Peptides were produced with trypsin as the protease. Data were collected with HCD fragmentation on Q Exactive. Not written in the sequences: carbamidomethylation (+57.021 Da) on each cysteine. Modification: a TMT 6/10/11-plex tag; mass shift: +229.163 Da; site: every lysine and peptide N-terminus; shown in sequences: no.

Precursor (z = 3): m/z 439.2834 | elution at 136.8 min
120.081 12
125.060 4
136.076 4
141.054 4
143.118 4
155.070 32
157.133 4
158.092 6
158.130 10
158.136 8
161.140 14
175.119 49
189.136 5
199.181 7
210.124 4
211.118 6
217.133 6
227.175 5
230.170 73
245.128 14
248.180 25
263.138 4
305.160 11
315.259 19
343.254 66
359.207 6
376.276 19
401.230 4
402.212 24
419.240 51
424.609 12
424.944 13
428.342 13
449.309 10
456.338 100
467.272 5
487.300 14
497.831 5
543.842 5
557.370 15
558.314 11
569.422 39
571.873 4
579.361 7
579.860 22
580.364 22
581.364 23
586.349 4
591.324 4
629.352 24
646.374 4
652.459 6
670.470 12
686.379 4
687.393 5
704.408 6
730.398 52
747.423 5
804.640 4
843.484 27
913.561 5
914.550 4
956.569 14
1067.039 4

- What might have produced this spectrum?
  IILTARPFR
Certainty: 99%

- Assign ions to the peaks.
  456.338 is b2, 230.170 is intact tag, 343.254 is b1, 730.398 is y6-NH3, 419.240 is y3, 175.119 is y1, 569.422 is b3, 843.484 is y7-NH3, 629.352 is y5-NH3, 402.212 is y3-NH3, 315.259 is a1, 487.300 is y8 2+, 956.569 is y8-NH3, 245.128 is PF internal, 428.342 is a2, 670.470 is b4, 120.081 is imm(F), 558.314 is y4-NH3, 305.160 is y2-NH3, 449.309 is b6 2+, 199.181 is IL-CO internal, 158.092 is y1-NH3, 652.459 is b4-H2O, 217.133 is PF-CO internal, 747.423 is y6, 227.175 is IL internal, 497.831 is b7 2+, 210.124 is y3 2+, 646.374 is y5, 401.230 is y3-H2O

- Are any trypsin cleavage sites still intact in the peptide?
  Missed sites: 0.

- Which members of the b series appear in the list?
  b1, b2, b3, b4, b6 and b7.

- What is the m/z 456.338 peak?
  The peak at m/z 456.338 comes from b2, that is, the first 2 residues (II), charge 1+.